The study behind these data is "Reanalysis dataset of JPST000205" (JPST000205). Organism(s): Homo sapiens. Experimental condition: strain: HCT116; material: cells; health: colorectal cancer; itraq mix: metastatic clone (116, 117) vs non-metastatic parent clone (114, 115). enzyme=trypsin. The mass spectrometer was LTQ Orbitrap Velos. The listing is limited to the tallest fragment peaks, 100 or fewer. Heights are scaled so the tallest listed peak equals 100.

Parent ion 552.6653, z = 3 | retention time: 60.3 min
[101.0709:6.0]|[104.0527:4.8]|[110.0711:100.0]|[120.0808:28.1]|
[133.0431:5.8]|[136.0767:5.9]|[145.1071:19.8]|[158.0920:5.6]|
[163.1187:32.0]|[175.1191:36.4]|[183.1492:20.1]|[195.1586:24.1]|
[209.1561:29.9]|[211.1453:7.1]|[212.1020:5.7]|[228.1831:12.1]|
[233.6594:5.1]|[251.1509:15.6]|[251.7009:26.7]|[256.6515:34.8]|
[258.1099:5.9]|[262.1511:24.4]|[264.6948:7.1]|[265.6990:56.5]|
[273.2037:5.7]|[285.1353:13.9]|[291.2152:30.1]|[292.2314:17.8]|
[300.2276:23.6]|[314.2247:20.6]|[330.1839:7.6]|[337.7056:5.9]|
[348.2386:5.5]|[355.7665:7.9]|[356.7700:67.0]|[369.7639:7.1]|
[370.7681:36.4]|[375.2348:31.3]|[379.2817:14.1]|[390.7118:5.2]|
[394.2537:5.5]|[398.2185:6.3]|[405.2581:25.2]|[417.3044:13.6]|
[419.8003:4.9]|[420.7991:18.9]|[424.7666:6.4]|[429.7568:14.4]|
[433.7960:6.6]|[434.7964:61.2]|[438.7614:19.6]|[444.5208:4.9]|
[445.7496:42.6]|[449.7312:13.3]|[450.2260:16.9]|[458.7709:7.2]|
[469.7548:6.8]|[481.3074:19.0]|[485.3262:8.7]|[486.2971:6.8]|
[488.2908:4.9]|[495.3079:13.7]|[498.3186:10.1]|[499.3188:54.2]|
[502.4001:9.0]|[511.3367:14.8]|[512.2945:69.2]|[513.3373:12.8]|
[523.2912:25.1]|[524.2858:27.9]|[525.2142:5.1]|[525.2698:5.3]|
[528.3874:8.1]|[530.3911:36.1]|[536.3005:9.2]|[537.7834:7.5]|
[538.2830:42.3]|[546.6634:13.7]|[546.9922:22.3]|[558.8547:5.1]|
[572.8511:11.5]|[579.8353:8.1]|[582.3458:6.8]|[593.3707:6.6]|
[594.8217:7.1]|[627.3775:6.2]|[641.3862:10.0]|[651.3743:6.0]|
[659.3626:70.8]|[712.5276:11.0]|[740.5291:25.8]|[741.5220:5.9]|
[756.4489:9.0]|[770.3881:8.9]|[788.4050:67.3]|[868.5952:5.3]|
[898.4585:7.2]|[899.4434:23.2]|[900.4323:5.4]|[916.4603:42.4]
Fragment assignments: 101.0709 [immonium Q], 110.0711 [immonium H], 120.0808 [immonium F], 158.0920 [y1-NH3], 175.1191 [y1], 183.1492 [internal LP-CO], 209.1561 [b1²⁺], 211.1453 [internal LP], 251.1509 [internal HL], 256.6515 [y4²⁺], 258.1099 [internal QE], 262.1511 [y2], 265.6990 [b2²⁺], 285.1353 [internal FH], 314.2247 [b3²⁺], 330.1839 [y5²⁺], 370.7681 [b4²⁺], 375.2348 [y3], 398.2185 [internal FHL], 417.3044 [b1], 434.7964 [b5²⁺], 449.7312 [y7-H2O²⁺], 450.2260 [y7-NH3²⁺], 499.3188 [b6²⁺], 502.4001 [a2], 512.2945 [y4], 530.3911 [b2], 546.6634 [parent-H2O³⁺], 546.9922 [parent-NH3³⁺], 572.8511 [b7²⁺], 641.3862 [b8²⁺], 659.3626 [y5], 712.5276 [a4], 740.5291 [b4], 770.3881 [y6-H2O], 788.4050 [y6], 868.5952 [b5], 898.4585 [y7-H2O], 899.4434 [y7-NH3], 916.4603 [y7]
Best hit: [iTRAQ4plex]-K[iTRAQ4plex]LPIQEFHLSR
Est. probability: 99%
Elemental formula: C71[13C]6H126N20[15N]2O18
Backbone bonds with an ion: 10 of 10
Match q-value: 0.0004
Species: Homo sapiens
Measured neutral mass: 1654.974 Da
Stretches of unproven order: none